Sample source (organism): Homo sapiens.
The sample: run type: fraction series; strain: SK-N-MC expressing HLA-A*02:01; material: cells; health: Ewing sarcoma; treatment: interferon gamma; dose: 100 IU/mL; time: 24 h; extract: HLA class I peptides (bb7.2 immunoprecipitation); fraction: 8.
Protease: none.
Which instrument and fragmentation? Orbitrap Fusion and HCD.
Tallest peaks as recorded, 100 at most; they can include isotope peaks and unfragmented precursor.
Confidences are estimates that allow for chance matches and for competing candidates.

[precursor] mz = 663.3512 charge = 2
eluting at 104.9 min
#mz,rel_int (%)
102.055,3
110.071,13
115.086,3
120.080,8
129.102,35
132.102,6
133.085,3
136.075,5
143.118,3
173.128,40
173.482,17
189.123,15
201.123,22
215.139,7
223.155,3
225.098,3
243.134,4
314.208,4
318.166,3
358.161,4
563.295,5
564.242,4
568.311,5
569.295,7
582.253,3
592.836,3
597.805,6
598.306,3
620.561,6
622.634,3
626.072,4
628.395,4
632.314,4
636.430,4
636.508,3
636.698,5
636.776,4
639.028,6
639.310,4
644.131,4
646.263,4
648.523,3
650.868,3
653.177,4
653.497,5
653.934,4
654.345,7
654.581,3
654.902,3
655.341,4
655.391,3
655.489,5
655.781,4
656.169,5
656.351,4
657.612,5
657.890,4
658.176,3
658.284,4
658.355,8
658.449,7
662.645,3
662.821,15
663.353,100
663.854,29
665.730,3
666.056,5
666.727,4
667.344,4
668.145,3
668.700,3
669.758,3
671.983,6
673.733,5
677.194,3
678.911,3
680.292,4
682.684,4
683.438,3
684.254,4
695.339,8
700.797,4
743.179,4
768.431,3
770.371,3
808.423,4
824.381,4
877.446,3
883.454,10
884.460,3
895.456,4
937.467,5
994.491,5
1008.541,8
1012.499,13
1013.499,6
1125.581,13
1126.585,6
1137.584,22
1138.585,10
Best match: SLLEDLSHIEGL - firm, 99%
Modified residues: none; Elemental formula: C58H96N14O21; Calculated mass: 1324.6874 Da; Matched intensity: 52%; Cleavages seen: 9 of 11; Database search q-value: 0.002; Source protein: SERTA domain-containing protein 1 (SERTAD1, Q9UHV2); Protein positions: 117-128; Taxon: Homo sapiens; Order not fixed by the main ion series: S1-L2, L6-S7
Peak identities:
ion	m/z
p++	663.353
a2+	173.128
p++ 13C	663.854
b10+	1137.584
b2+	201.123
y2+	189.123
Imm-H	110.071
y9+	1012.499
y10+	1125.581
y8+	883.454
b10+ 13C	1138.585
b9+	1008.541
p-H2O++	654.345
b10++	569.295
b11++	597.805
y1+	132.102
y10+ 13C	1126.585
y9+ 13C	1013.499
y9-H2O+	994.491
y5+	568.311
y10++	563.295
b8+	895.456
int LED	358.161
b3+	314.208
y7+	768.431
y8+ 13C	884.460
b11++ 13C	598.306
y3+	318.166
b8-H2O+	877.446
Imm-E	102.055